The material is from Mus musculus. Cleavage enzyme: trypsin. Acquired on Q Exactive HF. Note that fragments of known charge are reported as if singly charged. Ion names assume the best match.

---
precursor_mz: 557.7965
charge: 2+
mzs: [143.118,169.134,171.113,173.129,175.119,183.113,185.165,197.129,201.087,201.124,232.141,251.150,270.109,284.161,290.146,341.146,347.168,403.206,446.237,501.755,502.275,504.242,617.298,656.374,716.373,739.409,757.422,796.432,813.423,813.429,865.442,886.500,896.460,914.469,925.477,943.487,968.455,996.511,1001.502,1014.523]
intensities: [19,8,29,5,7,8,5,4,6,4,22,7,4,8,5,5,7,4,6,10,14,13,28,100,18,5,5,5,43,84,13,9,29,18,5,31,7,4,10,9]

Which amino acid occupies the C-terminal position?
R, that is, arginine.

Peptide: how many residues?
10 residues.

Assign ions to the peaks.
173.129: a2, 175.119: y1, 183.113: b2-18, 201.124: b2, 284.161: b3-18, 403.206: y3, 502.275: y4, 617.298: y5, 716.373: y6, 813.423: y7, 896.460: y8-18, 914.469: y8, 1001.502: y9

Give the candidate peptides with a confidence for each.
{"ISTPVDVNNR": "99%"}

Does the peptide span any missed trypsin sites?
The peptide contains none.